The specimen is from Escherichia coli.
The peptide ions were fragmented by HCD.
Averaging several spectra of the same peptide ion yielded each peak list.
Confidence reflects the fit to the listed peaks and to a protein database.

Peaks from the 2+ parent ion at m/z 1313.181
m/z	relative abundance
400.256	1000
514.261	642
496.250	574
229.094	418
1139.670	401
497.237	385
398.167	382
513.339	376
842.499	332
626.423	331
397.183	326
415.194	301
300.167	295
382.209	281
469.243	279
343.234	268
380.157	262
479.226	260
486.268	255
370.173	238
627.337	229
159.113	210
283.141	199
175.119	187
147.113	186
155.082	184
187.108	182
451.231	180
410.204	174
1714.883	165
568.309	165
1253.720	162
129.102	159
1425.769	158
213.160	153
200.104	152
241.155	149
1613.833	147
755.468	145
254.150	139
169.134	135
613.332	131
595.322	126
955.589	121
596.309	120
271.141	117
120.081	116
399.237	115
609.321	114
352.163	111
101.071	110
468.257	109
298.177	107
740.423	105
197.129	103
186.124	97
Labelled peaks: y1 +K 147.11, y3 +PV 343.23, y4 +G 400.26, y5 +I 513.34, y6 +L 626.42, y7 +E 755.47, y8 +S 842.50, y9 +L 955.59, y11 +PS 1139.67, y12 +N 1253.72, y14 +GD 1425.77, y16 +GM 1613.83, y17 +T 1714.88, b2 +SV 187.11, b5 +GGN 415.19, b6 +V 514.26, b7 +V 613.33, y1-H2O 129.10, b4-H2O 283.14, b5-H2O 397.18, b5-NH3 398.17, b6-H2O 496.25, b6-NH3 497.24, b7-H2O 595.32, b7-NH3 596.31, a2 159.11, a6 486.27, int. GP 155.08, int. PV-CO 169.13, int. PV 197.13, int. AQ 200.10, int. GGN 229.09, int. GPV 254.15, int. GNV 271.14, int. PSL 298.18, int. PSLSEL 627.34, immonium Q 101.07
Assignment: SVGGNVVAQVTGMGDNPSLSELIGPVK
ID confidence: almost certain, 99%
Modifications: none
Chemical formula: C112H189N31O39S
Theoretical neutral mass: 2624.3480 Da
Source protein: ATP synthase gamma chain (atpG, P0ABA6)
Organism: Escherichia coli
Stretches of unproven order: S1-V2, G3-N5, A8-V10, G12-M13, G14-D15, P17-S18, P25-V26